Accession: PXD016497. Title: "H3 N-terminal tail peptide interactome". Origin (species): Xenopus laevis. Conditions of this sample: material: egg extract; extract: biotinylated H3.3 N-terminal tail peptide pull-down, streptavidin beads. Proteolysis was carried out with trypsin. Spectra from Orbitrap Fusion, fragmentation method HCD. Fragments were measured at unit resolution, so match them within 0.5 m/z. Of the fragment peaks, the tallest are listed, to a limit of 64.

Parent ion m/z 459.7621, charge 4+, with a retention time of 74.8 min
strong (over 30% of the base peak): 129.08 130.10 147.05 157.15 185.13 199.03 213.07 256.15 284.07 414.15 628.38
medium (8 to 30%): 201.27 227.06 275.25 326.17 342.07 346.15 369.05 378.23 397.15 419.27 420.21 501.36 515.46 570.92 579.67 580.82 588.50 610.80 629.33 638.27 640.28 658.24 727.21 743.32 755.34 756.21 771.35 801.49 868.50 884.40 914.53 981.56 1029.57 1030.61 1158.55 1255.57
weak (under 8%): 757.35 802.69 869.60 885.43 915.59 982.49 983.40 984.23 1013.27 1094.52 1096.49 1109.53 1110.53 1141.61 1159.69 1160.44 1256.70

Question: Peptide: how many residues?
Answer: Peptide length = 16 residues.

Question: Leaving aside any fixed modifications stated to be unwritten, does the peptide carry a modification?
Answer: The answer is no.

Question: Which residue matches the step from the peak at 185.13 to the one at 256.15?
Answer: A difference of 71.02 is observed; it matches alanine (A), residue mass 71.04.

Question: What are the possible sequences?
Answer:
- ALAPDLPEDLYHLIKK, probability 0.99

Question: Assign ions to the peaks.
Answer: {"y1": 147.05, "y2": 275.25, "y4": 501.36, "y6": 801.49, "y7": 914.53, "y8": 1029.57, "y8++": 515.46, "y9": 1158.55, "y9++": 579.67, "y10": 1255.57, "y10++": 628.38, "y10+++": 419.27, "b2": 185.13, "b3": 256.15, "y1-H2O": 129.08, "y9-NH3": 1141.61, "y9-H2O++": 570.92, "a2": 157.15, "y7 isotope": 915.59, "y8 isotope": 1030.61, "y9 isotope": 1159.69, "y10 isotope": 1256.70}

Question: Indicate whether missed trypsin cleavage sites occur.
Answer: Number missed: 1, directly after K15.